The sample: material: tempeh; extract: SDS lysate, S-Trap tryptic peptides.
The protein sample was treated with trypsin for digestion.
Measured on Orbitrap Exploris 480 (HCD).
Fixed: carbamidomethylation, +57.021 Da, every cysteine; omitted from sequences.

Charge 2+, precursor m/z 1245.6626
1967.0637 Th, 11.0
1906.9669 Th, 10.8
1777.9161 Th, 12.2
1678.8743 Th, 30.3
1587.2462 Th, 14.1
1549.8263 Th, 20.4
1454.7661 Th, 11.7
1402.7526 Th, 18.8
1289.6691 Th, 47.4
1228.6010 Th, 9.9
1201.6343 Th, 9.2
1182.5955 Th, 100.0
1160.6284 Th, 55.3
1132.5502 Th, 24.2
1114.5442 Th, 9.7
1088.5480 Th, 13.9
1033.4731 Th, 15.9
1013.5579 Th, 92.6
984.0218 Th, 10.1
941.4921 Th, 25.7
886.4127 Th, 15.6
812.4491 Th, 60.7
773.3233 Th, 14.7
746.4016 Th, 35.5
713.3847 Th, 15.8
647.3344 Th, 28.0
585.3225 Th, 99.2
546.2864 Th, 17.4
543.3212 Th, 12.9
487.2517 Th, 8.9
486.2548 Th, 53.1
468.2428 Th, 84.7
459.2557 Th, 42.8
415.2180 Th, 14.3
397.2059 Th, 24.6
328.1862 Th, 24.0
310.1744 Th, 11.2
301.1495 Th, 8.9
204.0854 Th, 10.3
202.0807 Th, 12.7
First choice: (+42.01)-ATISAVQVEFLEFPAVVTSPASGK (prob. 99%)
Mods: acetylation on the N-terminus | Calculated monoisotopic mass: 2489.3054 Da | Share of listed intensity explained: 72% | Bonds covered: 15 of 23 | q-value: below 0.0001 | Observed mass: 2489.311 Da | Order taken from the database: A1-I3, P14-V16, P20-K24
Ions assigned: b6 at 585.32 | y11 at 1013.56 | b5-H2O at 468.24 | b8 at 812.45 | y12 at 1160.63 | b5 at 486.25 | y13 at 1289.67 | y5 at 459.26 | y8 at 746.40 | y16 at 1678.87 | y7 at 647.33 | b9 at 941.49 | b4-H2O at 397.21 | b3 at 328.19 | y15 at 1549.83 | y14 at 1402.75 | y6 at 546.29 | b7 at 713.38 | b4 at 415.22 | b3-H2O at 310.17 | b11 at 1201.63 | int(LEFP) at 487.25